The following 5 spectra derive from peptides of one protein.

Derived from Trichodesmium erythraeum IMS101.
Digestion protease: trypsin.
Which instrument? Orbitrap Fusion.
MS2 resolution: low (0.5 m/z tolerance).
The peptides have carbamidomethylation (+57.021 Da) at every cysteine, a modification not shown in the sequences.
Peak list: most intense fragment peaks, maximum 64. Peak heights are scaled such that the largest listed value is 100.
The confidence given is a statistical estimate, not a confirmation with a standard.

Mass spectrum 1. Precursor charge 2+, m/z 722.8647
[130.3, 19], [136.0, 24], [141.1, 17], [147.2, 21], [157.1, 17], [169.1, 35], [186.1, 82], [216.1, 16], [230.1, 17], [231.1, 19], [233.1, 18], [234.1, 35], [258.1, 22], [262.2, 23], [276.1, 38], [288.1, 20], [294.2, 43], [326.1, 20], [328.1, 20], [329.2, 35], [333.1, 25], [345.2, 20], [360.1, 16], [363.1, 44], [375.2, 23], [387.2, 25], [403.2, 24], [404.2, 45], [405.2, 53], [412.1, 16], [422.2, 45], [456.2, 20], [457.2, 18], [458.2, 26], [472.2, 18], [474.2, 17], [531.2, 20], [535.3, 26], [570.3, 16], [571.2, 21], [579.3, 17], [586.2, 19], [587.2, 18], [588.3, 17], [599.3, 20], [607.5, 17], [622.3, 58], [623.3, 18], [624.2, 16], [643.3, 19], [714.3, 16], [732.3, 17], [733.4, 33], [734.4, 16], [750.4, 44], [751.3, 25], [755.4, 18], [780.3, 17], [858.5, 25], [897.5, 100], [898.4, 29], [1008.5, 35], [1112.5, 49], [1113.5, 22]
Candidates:
1) ANFSQFQSLQFK (prob. 0.99)
Assignments:
147.2	y1
294.2	y2
422.2	y3
535.3	y4
622.3	y5
750.4	y6
897.5	y7
1112.5	y9
186.1	b2
333.1	b3
276.1	y2-H2O
404.2	y3-H2O
405.2	y3-NH3
732.3	y6-H2O
733.4	y6-NH3
1008.5	y8-NH3
169.1	b2-NH3
403.2	b4-NH3
531.2	b5-NH3
623.3	y5 iso1
734.4	y6-NH3 iso1
751.3	y6 iso1
898.4	y7 iso1
1113.5	y9 iso1

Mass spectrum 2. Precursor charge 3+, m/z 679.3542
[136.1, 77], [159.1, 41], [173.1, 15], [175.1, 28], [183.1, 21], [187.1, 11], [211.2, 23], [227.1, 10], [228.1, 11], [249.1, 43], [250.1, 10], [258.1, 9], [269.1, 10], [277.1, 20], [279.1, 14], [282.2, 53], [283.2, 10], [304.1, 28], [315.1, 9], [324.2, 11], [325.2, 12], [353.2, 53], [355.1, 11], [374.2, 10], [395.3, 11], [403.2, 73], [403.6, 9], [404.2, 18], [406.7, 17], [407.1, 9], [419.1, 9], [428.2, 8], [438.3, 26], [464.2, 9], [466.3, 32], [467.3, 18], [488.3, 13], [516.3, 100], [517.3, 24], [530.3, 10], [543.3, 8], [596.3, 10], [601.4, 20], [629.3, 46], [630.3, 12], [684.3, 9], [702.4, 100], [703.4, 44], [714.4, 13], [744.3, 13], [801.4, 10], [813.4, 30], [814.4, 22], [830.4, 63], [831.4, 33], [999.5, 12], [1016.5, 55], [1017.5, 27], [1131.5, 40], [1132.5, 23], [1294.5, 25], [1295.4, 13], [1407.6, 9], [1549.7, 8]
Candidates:
1) YLPLAALYDGEQWLVER (prob. 0.99)
Assignments:
175.1	y1
304.1	y2
403.2	y3
516.3	y4
702.4	y5
830.4	y6
1016.5	y8
1131.5	y9
1294.5	y10
1407.6	y11
1549.7	y13
277.1	b2
374.2	b3
629.3	b6
684.3	y5-H2O
813.4	y6-NH3
999.5	y8-NH3
249.1	a2
601.4	a6
530.3	a5 or b10-H2O 2+
136.1	imm Y
159.1	imm W
517.3	y4 iso1
630.3	b6 iso1
703.4	y5 iso1
831.4	y6 iso1
1017.5	y8 iso1
1132.5	y9 iso1
1295.4	y10 iso1

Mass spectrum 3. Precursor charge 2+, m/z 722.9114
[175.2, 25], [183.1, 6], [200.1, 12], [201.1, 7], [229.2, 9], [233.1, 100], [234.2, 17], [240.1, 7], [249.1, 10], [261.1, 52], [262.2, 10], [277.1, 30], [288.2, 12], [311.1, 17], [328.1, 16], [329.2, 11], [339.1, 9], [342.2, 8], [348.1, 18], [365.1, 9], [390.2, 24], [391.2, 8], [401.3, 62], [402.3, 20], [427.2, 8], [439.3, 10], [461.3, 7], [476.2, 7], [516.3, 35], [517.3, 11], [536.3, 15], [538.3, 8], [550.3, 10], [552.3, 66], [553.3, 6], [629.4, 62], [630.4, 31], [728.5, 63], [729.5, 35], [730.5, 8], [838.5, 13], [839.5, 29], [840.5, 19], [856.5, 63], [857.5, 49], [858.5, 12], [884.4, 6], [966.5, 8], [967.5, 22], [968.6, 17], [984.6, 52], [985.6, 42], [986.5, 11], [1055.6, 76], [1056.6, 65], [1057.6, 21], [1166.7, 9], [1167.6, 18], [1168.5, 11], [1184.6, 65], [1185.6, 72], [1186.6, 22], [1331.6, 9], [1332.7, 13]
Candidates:
1) IFEAQQVLDLLR (prob. 0.99)
Assignments:
175.2	y1
288.2	y2
401.3	y3
516.3	y4
629.4	y5
728.5	y6
856.5	y7
984.6	y8
1055.6	y9
1184.6	y10
1331.6	y11
261.1	b2
390.2	b3
461.3	b4
838.5	y7-H2O
839.5	y7-NH3
966.5	y8-H2O
967.5	y8-NH3
1166.7	y10-H2O
1167.6	y10-NH3
233.1	a2
391.2	b3 iso1
402.3	y3 iso1
517.3	y4 iso1
630.4	y5 iso1
729.5	y6 iso1
840.5	y7-NH3 iso1
968.6	y8-NH3 iso1
985.6	y8 iso1
1056.6	y9 iso1
1168.5	y10-NH3 iso1

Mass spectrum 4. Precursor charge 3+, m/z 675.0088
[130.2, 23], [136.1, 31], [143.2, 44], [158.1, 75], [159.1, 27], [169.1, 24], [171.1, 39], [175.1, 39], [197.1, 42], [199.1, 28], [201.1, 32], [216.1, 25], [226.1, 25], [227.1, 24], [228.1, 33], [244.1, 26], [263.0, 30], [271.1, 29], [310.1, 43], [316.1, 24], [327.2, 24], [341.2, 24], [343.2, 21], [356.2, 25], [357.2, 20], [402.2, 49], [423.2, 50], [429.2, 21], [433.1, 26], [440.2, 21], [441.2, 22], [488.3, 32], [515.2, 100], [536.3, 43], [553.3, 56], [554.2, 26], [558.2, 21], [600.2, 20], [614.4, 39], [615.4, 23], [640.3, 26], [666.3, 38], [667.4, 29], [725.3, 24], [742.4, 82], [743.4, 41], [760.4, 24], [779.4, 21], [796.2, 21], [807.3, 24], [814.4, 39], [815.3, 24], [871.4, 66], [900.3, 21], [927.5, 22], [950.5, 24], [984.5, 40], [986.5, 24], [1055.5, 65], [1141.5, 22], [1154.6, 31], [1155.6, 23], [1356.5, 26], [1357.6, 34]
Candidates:
1) GIFDEALENYEQVLNIR (prob. 0.99)
Assignments:
175.1	y1
402.2	y3
515.2	y4
614.4	y5
742.4	y6
871.4	y7
796.2	y13 2+
927.5	y15 2+
171.1	b2
433.1	b4
158.1	y1-NH3
271.1	y2-NH3
725.3	y6-NH3
429.2	b8-H2O 2+
143.2	a2
136.1	imm Y
743.4	y6 iso1

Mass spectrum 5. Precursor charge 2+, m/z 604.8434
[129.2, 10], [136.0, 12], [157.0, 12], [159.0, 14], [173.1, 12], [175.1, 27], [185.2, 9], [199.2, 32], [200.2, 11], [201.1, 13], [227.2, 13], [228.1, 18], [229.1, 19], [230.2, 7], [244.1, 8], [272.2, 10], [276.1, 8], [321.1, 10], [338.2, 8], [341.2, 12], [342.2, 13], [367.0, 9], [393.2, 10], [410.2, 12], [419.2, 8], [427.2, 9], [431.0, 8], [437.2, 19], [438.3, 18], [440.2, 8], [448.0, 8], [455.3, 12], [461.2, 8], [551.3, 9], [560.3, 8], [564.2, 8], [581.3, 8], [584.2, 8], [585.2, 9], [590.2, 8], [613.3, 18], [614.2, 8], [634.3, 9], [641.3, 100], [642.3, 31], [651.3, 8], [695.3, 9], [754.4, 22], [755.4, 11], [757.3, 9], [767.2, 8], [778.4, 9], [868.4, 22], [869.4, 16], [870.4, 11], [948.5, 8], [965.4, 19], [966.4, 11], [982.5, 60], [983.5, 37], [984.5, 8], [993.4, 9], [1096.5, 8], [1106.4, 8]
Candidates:
1) LLNNIGFVYR (prob. 0.99)
Assignments:
175.1	y1
338.2	y2
584.2	y4
641.3	y5
754.4	y6
868.4	y7
982.5	y8
227.2	b2
341.2	b3
455.3	b4
157.0	y1-H2O
419.2	y3-H2O
965.4	y8-NH3
551.3	b5-NH3
199.2	a2
427.2	a4
321.1	y2-NH3 or y5 2+
437.2	y3 or b4-H2O
136.0	imm Y
642.3	y5 iso1
966.4	y8-NH3 iso1
983.5	y8 iso1

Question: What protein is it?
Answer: Tetratricopeptide TPR_2 (Tery_0607, Q118M3).

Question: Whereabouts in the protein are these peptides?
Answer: GIFDEALENYEQVLNIR (53-69), LLNNIGFVYR (241-250), IFEAQQVLDLLR (542-553), ANFSQFQSLQFK (603-614), YLPLAALYDGEQWLVER (711-727).

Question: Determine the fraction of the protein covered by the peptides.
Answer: 7% coverage, from 68 of 957 residues.